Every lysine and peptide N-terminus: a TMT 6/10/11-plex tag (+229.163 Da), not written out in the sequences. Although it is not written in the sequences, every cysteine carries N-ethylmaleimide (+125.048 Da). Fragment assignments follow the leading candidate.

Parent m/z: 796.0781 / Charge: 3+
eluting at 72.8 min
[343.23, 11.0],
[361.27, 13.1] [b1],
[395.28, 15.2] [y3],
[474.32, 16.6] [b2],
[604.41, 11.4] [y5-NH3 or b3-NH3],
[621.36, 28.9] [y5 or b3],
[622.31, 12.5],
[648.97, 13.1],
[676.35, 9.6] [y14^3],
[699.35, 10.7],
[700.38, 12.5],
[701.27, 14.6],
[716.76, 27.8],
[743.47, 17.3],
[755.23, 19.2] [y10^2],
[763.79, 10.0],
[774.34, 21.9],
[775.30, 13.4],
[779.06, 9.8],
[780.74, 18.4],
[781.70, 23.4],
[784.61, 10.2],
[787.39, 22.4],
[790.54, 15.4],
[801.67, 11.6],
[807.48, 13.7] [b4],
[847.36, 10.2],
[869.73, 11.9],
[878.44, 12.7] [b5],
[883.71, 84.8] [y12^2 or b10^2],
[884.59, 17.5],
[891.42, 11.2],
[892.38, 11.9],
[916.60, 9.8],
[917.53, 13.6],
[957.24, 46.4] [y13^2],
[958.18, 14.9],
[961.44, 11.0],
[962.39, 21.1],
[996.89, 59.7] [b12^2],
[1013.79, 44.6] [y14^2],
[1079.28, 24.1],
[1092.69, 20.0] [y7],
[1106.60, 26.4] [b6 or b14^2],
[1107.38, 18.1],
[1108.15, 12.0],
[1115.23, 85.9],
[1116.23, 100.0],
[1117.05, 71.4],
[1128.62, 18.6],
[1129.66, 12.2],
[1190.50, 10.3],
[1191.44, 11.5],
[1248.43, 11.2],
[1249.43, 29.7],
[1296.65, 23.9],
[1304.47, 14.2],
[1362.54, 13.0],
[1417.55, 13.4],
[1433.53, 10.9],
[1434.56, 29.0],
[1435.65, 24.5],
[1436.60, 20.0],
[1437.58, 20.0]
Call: MLFWACSTNKPEGYR, 99%
Modified residues: only the fixed ones | Calculated mass: 2385.2015 Da | Backbone bonds with an ion: 6 of 14 | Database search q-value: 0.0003 | Protein match: FAS-associated factor 2 (Faf2, Q3TDN2) | Position in protein: 206-220 | Organism: Mus musculus

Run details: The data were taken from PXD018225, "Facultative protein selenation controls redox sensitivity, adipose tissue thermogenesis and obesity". organism=Mus musculus. enzyme=trypsin. The measurements used LTQ Orbitrap Velos as the mass spectrometer and CID for fragmentation. Fragment m/z values are accurate only to about 0.5.